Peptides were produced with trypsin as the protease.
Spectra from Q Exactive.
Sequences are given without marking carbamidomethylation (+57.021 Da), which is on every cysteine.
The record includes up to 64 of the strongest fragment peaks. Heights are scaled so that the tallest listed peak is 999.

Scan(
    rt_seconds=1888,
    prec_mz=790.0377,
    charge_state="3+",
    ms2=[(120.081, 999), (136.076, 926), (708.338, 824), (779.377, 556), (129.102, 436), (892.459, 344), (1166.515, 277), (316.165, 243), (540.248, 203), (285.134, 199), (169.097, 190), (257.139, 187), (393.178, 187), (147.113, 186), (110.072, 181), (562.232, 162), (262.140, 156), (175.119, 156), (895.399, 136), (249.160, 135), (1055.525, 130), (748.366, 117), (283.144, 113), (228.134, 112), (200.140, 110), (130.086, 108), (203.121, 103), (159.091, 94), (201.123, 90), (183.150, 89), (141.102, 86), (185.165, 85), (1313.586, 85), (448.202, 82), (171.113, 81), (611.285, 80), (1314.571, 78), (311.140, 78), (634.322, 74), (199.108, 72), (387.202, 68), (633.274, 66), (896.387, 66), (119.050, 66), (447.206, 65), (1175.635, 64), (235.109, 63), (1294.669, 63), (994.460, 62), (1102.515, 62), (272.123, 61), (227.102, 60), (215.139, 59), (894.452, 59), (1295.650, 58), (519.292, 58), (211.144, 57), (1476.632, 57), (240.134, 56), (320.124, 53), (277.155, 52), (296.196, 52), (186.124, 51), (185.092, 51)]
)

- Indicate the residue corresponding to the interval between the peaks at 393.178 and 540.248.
  gap=147.070; residue=phenylalanine (F); residue mass=147.068

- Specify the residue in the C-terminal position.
  Lysine (K)

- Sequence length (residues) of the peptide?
  It contains 20 residues.

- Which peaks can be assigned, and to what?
    147.113 y1 +K
  262.140 y2 +D
  393.178 y3 +M
  540.248 y4 +F
  611.285 y5 +A
  708.338 y6 +P
  779.377 y7 +A
  892.459 y8 +I
  1055.525 y9 +Y
  994.460 b8
  1166.515 b10 +GD
  1313.586 b11 +F
  1476.632 b12 +Y
  129.102 y1-H2O
  130.086 y1-NH3
  141.102 int AP-CO
  169.097 int AP
  171.113 int LG
  240.134 int APA
  249.160 int YI-CO
  277.155 int YI
  283.144 int FY-CO
  311.140 int FY
  316.165 int PAF
  320.124 int GDF
  387.202 int APAF
  447.206 int PAFM
  562.232 int PAFMD
  120.081 immonium F
  136.076 immonium Y

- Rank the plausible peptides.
  KYDIDN(+0.98)MLGDFYIAPAFMDK
Estimated confidence: strong, 90%
Competing matches: none